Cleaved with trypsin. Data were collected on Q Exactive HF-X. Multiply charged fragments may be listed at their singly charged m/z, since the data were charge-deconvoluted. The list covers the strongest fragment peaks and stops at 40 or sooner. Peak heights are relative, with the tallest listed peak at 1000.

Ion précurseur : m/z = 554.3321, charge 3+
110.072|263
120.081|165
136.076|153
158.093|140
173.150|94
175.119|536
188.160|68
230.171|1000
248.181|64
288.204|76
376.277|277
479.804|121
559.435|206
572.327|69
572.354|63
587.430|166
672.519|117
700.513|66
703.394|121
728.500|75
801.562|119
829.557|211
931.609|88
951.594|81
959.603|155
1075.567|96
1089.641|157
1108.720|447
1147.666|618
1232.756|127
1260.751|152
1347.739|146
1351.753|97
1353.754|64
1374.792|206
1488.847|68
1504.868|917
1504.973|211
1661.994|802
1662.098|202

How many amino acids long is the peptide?
Its length is 10 residues.

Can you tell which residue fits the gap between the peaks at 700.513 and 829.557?
The spacing comes out at 129.044. That corresponds to glutamate (E), residue mass 129.043.

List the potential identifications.
[+229.1629]-K[+229.1629]LEEMGLNLR (confidence 0.99)

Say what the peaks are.
158.09 is y1-NH3; 175.12 is y1; 230.17 is whole tag; 288.20 is y2; 479.80 is b4^2; 559.44 is a1; 572.35 is y5; 587.43 is b1; 672.52 is a2; 700.51 is b2; 703.39 is y6; 801.56 is a3; 829.56 is b3; 1089.64 is b5

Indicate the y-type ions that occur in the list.
y1, y2, y5 and y6.